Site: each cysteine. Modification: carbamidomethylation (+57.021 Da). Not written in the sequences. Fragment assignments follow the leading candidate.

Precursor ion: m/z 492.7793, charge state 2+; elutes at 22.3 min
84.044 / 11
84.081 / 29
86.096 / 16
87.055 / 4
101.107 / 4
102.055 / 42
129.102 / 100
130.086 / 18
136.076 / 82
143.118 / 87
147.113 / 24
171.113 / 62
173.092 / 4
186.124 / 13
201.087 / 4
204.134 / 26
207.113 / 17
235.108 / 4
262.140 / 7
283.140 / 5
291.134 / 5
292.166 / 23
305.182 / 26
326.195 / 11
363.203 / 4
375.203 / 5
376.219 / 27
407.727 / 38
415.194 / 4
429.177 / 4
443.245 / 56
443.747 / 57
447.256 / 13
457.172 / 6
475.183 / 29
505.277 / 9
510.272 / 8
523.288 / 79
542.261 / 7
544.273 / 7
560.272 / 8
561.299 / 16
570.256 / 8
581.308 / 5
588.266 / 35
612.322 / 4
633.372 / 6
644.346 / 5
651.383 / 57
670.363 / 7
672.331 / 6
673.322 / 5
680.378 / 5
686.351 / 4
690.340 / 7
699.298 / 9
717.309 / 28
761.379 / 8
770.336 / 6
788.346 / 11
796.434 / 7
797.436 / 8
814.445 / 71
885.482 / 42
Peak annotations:
147.113	y1
204.134	y2
305.182	y3
376.219	y4
523.288	y5
651.383	y6
326.195	y6^2
814.445	y7
407.727	y7^2
885.482	y8
443.245	y8^2
171.113	b2
680.378	b6
129.102	y1-H2O
130.086	y1-NH3
186.124	y2-H2O
505.277	y5-H2O
633.372	y6-H2O
796.434	y7-H2O
143.118	a2
173.092	internal-AT
207.113	internal-AY-CO
235.108	internal-AY
292.166	internal-YK
363.203	internal-AYK
510.272	internal-AYKF
84.081	imm K-NH3
101.107	imm K
136.076	imm Y
443.747	y8^2+i
Interpretation: VAYKFATGK
Confidence: 0.99
Other contenders: none close
Modifications: none; Calculated monoisotopic mass: 983.5440 Da; Precursor error: +0.0 ppm; Intensity explained: 74%; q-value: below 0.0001; Order not fixed by the main ion series: none

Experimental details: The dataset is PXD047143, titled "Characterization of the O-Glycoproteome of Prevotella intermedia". Species: Prevotella intermedia ATCC 25611 = DSM 20706. Experimental condition: strain: ATCC 25611. The peptides result from digestion with trypsin. What were the spectra measured on? Orbitrap Fusion Lumos.